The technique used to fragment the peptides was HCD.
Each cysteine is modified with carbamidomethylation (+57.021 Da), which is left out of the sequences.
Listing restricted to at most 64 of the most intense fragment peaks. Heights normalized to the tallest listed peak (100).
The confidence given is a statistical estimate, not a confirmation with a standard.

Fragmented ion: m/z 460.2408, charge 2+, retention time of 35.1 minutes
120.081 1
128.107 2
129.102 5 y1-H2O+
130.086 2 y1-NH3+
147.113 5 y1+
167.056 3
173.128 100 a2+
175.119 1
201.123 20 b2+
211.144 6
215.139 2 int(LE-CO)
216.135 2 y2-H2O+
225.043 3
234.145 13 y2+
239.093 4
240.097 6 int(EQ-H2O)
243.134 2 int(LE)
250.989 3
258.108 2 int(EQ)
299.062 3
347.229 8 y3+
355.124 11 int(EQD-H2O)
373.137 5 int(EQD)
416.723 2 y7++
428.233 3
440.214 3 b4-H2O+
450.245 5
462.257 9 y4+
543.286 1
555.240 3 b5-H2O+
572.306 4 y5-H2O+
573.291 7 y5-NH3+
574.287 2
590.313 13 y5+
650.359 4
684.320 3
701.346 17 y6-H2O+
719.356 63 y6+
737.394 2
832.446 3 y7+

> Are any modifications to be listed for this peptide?
No, there is none to report.

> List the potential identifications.
#1 SLEQDLSK, 99%

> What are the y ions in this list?
y1, y2, y3, y4, y5, y6 and y7.

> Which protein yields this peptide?
Mediator of RNA polymerase II transcription subunit 1 (MED1, Q15648), residues 179 to 186.